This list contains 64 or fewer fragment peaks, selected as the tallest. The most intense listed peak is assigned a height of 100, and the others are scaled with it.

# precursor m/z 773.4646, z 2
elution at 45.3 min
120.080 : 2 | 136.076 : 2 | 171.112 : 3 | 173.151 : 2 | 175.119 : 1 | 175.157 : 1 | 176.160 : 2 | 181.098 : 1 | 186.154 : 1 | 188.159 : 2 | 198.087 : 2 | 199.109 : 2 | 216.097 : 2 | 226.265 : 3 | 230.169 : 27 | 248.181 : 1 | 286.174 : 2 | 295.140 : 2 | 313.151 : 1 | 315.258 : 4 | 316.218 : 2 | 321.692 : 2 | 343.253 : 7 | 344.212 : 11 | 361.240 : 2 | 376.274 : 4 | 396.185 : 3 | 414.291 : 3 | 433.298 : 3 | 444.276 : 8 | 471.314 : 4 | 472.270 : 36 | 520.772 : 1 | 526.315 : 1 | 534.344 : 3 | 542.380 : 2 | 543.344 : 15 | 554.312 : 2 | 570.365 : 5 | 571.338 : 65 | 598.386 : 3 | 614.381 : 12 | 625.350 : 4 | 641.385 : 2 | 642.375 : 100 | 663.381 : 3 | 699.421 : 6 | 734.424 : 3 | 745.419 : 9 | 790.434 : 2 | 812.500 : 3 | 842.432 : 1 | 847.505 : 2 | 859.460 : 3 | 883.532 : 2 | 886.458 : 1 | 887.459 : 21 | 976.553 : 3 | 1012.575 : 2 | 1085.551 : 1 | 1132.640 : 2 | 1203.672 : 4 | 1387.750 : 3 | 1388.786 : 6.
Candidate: [+229.1629]-LAGVELAETGK[+229.1629]
Estimated confidence: 90%
Modifications: a TMT 6/10/11-plex tag on the N-terminus and a TMT 6/10/11-plex tag on K11 | Mass error: -2.1 ppm | Matched intensity: 19% | Bonds covered: 10 of 10 | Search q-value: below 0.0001 | From protein: Protein C3orf33 (C3orf33, Q6P1S2) | Organism: Homo sapiens | Measured neutral mass: 1544.915 Da | Order not fixed by the main ion series: none
Ions assigned:
- whole tag, 230.169
- a1, 315.258
- b1, 343.253
- y1, 376.274
- b2, 414.291
- y2, 433.298
- b3, 471.314
- y3, 534.344
- y4, 663.381
- b5, 699.421
- y5, 734.424
- b6, 812.500
- y6, 847.505
- b7, 883.532
- y7, 976.553
- b8, 1012.575
- y9, 1132.640
- y10, 1203.672

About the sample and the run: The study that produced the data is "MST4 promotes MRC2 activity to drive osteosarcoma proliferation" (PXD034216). Source organism: Homo sapiens. Peptides were generated by digestion with trypsin. Acquisition: HCD on Orbitrap Fusion.